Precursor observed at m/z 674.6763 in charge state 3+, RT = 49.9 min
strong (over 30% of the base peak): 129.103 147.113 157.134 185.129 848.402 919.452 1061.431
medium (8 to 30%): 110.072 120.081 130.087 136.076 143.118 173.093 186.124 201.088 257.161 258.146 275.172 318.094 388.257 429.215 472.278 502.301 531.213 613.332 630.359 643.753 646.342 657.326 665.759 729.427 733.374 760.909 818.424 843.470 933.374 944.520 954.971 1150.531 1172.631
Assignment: LASDDYGKDLTNVQNLQK (confidence 99%)
Modifications: none | Theoretical neutral mass: 2021.0065 Da | Matched intensity: 66% | Protein: Spectrin alpha chain, non-erythrocytic 1 (SPTAN1, Q13813) | Residues: 701-718 | Taxon: Homo sapiens | Measured neutral mass: 2021.007 Da | Residues the ladder does not order: S3-D4, Y6-K8, D9-L10
Peak assignments: y1-H2O at 129.103, y1-NH3 at 130.087, Y immonium at 136.076, y1 at 147.113, a2 at 157.134, b2 at 185.129, int(GK) at 186.124, y2-H2O at 257.161, y2-NH3 at 258.146, y2 at 275.172, int(SDD) at 318.094, y3 at 388.257, y4 at 502.301, y5-NH3 at 613.332, y5 at 630.359, y6 at 729.427, y13++ at 760.909, y14++ at 818.424, y7 at 843.470, y16++ at 919.452, y8 at 944.520, y17++ at 954.971, y10 at 1172.631

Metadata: Organism of origin: Homo sapiens. Sample details: material: kidney tissue; method: LC-MS/MS, Q Exactive HF. Fragmentation by HCD.